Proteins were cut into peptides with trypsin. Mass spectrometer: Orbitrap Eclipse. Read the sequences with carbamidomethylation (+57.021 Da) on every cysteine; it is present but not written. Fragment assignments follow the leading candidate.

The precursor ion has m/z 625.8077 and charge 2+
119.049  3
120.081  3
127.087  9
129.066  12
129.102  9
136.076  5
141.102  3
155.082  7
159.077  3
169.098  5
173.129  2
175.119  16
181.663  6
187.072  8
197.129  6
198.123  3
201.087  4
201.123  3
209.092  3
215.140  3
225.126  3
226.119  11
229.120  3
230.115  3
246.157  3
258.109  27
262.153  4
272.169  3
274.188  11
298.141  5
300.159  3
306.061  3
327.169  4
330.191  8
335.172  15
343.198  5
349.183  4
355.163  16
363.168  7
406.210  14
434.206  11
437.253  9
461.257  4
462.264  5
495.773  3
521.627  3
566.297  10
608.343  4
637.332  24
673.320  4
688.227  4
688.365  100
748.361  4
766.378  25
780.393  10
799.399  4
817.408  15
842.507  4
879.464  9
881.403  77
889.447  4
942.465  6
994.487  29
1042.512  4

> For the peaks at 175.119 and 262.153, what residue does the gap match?
Gap 87.034: serine (S), residue mass 87.032.

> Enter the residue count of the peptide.
12 residues in total.

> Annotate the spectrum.
175.119 (y1), 262.153 (y2), 349.183 (y3), 462.264 (y4), 688.365 (y6), 817.408 (y7), 1042.512 (y10), 209.092 (b2), 363.168 (b4), 434.206 (b5), 799.399 (y7-H2O), 335.172 (a4), 406.210 (a5), 226.119 (internal GPA), 298.141 (internal PAE), 355.163 (internal GPAE)

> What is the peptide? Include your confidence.
(pyro)-QPGPAEPELSSR (prob. 0.99)
Likely co-fragmented peptide: AGEIDEAEYVR, charge 2, m/z 626.30; its peaks: 129.066 (b2), 258.109 (b3), 274.188 (y2), 437.253 (y3), 566.297 (y4), 637.332 (y5), 766.378 (y6), 881.403 (y7), 994.487 (y8)